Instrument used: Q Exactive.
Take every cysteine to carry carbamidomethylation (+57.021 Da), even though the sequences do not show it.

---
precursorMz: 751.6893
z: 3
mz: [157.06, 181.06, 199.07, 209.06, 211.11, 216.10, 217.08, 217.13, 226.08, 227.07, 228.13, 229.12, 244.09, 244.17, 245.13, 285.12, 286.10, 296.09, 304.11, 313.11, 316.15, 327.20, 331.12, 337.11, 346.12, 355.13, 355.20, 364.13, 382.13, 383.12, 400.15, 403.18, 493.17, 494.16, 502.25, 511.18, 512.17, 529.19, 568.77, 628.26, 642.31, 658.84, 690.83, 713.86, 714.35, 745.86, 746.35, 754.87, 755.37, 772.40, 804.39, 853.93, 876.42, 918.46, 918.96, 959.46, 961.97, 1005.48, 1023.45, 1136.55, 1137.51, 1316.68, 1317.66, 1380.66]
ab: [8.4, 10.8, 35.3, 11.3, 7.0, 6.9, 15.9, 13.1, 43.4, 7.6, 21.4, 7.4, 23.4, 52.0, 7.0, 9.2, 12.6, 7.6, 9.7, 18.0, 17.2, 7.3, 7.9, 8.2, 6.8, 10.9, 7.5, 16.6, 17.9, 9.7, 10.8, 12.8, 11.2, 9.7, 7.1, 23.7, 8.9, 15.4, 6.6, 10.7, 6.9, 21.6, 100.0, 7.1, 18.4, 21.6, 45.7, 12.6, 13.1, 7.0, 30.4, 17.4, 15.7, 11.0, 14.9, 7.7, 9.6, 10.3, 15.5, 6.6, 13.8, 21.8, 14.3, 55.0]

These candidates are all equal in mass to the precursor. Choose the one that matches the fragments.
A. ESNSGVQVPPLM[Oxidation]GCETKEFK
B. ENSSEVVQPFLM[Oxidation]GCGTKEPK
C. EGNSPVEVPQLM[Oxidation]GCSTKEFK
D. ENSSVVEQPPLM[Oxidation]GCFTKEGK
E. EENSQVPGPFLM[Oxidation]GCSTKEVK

Answer: B

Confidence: almost certain, 99%
Explained peaks: 199.07 SE-H2O internal, 211.11 EV-H2O internal, 216.10 a2, 217.08 SE internal, 217.13 PF-CO internal, 226.08 b2-H2O, 227.07 b2-NH3, 228.13 VQ internal, 229.12 EV internal, 244.09 b2, 244.17 y2, 245.13 PF internal, 286.10 SSE-H2O internal, 304.11 SSE internal, 313.11 b3-H2O, 316.15 SEV internal, 327.20 VVQ internal, 331.12 b3, 355.20 y3-H2O, 400.15 b4-H2O, 403.18 SSEV internal, 529.19 b5-H2O, 568.77 y10++, 628.26 b6-H2O, 642.31 y11++, 658.84 y12-CH4SO++, 690.83 y12++, 745.86 y13-H2O++, 746.35 y13-NH3++, 754.87 y13++, 755.37 y13++ M+1, 772.40 y14-CH4SO++, 804.39 y14++, 853.93 y15++, 876.42 y8, 918.46 y16++, 918.96 y16++ M+1, 959.46 y9-CH4SO, 961.97 y17++, 1023.45 y9, 1136.55 y10, 1316.68 y12-CH4SO, 1317.66 y12-CH4SO M+1, 1380.66 y12